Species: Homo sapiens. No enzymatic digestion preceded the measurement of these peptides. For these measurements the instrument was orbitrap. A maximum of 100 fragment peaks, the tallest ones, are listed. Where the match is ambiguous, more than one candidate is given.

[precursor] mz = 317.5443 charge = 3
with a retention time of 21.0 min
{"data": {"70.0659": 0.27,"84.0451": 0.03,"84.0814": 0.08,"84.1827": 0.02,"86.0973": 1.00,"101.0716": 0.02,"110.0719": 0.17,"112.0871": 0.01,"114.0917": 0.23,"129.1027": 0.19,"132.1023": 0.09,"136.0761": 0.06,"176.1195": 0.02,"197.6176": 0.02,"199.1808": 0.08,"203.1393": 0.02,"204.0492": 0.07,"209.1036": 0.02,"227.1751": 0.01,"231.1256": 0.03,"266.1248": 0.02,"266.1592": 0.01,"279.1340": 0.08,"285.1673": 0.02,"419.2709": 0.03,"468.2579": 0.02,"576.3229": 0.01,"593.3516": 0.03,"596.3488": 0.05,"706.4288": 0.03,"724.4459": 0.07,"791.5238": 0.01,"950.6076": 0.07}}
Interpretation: LLKKHQAL 99%
Mods: none | Calculated mass: 949.6073 Da | Precursor mass error: +4.0 ppm | Share of listed intensity explained: 66% | Cleavages seen: 6 of 7 | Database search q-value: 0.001 | Protein: Spectrin alpha chain, non-erythrocytic 1 (SPTAN1, Q13813) | Protein's organism: Homo sapiens | Measured neutral mass: 949.611 Da | Residues whose order the peaks leave open: H5-Q6
Matched peaks:
84.0451  immonium Q-NH3
84.0814  immonium K-NH3
86.0973  immonium L/I
101.0716  immonium Q
110.0719  immonium H
114.0917  y1-H2O
132.1023  y1
199.1808  a2
203.1393  y2
227.1751  b2
266.1248  HQ internal
266.1592  KH internal
419.2709  y7++
468.2579  y4
596.3488  y5
724.4459  y6